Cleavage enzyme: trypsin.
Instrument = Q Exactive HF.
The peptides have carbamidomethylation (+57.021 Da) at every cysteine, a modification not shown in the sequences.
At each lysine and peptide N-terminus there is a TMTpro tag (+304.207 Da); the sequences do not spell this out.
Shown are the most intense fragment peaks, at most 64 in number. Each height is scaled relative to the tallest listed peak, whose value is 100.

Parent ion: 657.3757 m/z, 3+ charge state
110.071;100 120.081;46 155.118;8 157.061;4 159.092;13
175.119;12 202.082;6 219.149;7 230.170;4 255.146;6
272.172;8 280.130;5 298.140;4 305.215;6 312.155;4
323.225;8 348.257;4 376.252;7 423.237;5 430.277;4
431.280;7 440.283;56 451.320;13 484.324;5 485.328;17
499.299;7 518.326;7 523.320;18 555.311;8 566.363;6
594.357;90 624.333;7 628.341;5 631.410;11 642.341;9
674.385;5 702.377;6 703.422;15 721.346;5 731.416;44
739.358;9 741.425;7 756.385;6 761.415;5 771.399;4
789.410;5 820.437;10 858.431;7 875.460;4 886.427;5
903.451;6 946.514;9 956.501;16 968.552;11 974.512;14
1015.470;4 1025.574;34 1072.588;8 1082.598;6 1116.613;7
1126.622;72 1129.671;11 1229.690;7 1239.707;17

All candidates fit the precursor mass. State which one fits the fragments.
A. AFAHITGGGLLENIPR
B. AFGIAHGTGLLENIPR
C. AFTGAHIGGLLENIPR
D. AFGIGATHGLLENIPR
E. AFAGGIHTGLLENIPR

A = AFAHITGGGLLENIPR.

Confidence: 99%
Ion assignments: 110.07: Imm-H; 594.36: b3; 1126.62: y11; 120.08: Imm-F; 731.42: b4; 1025.57: y10; 523.32: b2; 1239.71: y12; 703.42: a4; 175.12: y1; 968.55: y9; 272.17: y2; 1229.69: b10; 1116.61: b9; 499.30: y4; 376.25: b1; 741.43: y6; 566.36: a3; 305.22: tag ion; 255.15: y2-NH3; 628.34: y5; 423.24: int. AHIT; 348.26: a1